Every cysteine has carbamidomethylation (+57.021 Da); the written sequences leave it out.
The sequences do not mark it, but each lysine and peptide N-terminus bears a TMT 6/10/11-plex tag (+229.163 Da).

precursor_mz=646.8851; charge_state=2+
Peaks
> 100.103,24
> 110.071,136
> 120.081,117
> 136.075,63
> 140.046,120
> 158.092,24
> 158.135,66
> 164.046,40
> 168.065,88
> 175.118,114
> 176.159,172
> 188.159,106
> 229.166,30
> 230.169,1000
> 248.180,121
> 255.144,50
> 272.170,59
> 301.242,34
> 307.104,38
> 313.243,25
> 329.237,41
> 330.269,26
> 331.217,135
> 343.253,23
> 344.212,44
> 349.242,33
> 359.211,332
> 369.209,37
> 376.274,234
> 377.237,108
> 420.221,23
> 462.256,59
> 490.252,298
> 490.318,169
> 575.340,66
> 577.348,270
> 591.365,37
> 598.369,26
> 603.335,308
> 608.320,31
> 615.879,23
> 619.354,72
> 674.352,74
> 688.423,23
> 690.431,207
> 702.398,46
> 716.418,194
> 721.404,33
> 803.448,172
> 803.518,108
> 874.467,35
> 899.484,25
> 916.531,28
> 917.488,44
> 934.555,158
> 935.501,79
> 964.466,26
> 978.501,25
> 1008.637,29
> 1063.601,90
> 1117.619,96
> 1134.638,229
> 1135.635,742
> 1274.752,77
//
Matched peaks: y1 at 376.274, y2 at 490.318, y3 at 577.348, y4 at 690.431, y5 at 803.518, y6 at 934.555, b1 at 359.211, b2 at 490.252, b3 at 603.335, b4 at 716.418, b5 at 803.448, b6 at 917.488, b6-18 at 899.484, a1 at 331.217, a2 at 462.256, a3 at 575.340, a4 at 688.423, tag ion at 230.169
Candidate: EMLLSNK [almost certain]
PTMs: only the fixed ones | Monoisotopic mass: 1291.7576 Da | Error: -1.5 ppm | Protein match: Protein unc-45 homolog B (NEMVEDRAFT_v1g146974, A7T5P6) | Protein positions: 123-129 | Precursor neutral mass: 1291.756 Da | Order not fixed by the main ion series: none

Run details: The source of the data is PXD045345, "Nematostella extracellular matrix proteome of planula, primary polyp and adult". organism=Nematostella vectensis. Mesoglea decellularized with N-lauryl-sarcosinate and water washes; proteins solubilized in 1 M DTT at 90 °C, TCA precipitated, SP3 trypsin digestion, TMT10plex labelling pooled as TMT9plex, offline high pH RP fractionation, LC-MS/MS on Q Exactive. Recorded for this sample: material: decellularized mesoglea (extracellular matrix). Peptides were generated by digestion with trypsin. For these measurements the instrument was Q Exactive.